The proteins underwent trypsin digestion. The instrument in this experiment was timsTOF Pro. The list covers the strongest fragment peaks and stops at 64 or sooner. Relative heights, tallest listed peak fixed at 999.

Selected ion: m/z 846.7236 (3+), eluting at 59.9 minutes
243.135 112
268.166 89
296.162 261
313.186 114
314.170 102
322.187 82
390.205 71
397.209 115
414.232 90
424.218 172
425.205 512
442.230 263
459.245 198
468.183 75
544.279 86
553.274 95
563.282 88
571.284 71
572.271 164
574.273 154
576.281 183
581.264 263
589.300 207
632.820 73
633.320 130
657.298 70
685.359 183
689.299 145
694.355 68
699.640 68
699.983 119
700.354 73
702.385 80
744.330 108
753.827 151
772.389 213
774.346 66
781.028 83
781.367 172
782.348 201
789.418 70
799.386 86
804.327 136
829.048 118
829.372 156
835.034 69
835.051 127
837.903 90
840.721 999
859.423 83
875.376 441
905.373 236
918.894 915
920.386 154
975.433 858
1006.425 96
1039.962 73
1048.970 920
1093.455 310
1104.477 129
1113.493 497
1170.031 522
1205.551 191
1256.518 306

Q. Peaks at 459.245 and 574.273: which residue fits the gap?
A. They sit 115.028 apart, and that matches aspartate (D) (residue mass 115.027).

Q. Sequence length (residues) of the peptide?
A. Peptide length = 22 residues.

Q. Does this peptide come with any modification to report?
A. Negative.

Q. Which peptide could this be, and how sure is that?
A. QALEFLSGEGHIYSTTDDDHFR (99%)

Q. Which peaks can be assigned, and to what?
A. 322.19 is y2, 459.25 is y3, 574.27 is y4, 689.30 is y5, 804.33 is y6, 905.37 is y7, 1006.43 is y8, 1093.46 is y9, 1256.52 is y10, 753.83 is y12(2+), 782.35 is y13(2+), 875.38 is y15(2+), 918.89 is y16(2+), 975.43 is y17(2+), 1048.97 is y18(2+), 1113.49 is y19(2+), 1170.03 is y20(2+), 1205.55 is y21(2+), 313.19 is b3, 442.23 is b4, 589.30 is b5, 702.39 is b6, 789.42 is b7, 1039.96 is y18-H2O(2+), 1104.48 is y19-H2O(2+), 296.16 is b3-NH3, 424.22 is b4-H2O, 425.21 is b4-NH3, 571.28 is b5-H2O, 572.27 is b5-NH3, 685.36 is b6-NH3, 772.39 is b7-NH3, 576.28 is b11-H2O(2+), 632.82 is b12-H2O(2+), 633.32 is b12-NH3(2+), 414.23 is a4, 840.72 is p-H2O(3+), 243.14 is internal LE, 314.17 is internal ALE, 390.21 is internal LEF